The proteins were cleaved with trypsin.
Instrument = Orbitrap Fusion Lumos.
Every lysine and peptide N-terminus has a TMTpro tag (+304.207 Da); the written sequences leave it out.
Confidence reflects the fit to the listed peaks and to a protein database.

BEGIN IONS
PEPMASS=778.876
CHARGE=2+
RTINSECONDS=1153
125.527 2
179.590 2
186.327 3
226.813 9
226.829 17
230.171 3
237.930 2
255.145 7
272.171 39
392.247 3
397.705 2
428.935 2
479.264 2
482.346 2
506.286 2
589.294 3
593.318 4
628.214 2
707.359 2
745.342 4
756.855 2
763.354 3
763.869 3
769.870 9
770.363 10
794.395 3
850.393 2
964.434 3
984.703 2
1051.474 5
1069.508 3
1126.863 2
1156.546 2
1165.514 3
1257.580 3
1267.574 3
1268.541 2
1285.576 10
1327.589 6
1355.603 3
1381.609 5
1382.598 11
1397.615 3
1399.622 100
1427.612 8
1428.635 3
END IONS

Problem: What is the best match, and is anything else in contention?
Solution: SNSNSSSTSQ[Deamidated]PR
Chance of being right: 99%

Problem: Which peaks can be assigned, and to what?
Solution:
- y2, 272.171
- b10, 1285.576
- precursor-NH3²⁺, 770.363
- precursor-H2O²⁺, 769.870
- y2-NH3, 255.145
- y10, 1051.474
- y7-H2O, 745.342
- b3, 593.318
- b8, 1069.508
- b10-H2O, 1267.574
- b1, 392.247
- b5, 794.395
- a10, 1257.580
- y9, 964.434
- y5, 589.294
- y11, 1165.514
- y7, 763.354
- b2, 506.286
- b10-NH3, 1268.541
- b4, 707.359
- y8, 850.393
- b9, 1156.546

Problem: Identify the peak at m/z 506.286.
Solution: For m/z 506.286, the assignment is b2: the first 2 residues (SN), charge 1+.

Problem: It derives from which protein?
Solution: Uncharacterized protein (Bd0401, Q6MQQ9), residues 68 to 79.

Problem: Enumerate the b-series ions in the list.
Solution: b1, b2, b3, b4, b5, b8, b9 and b10.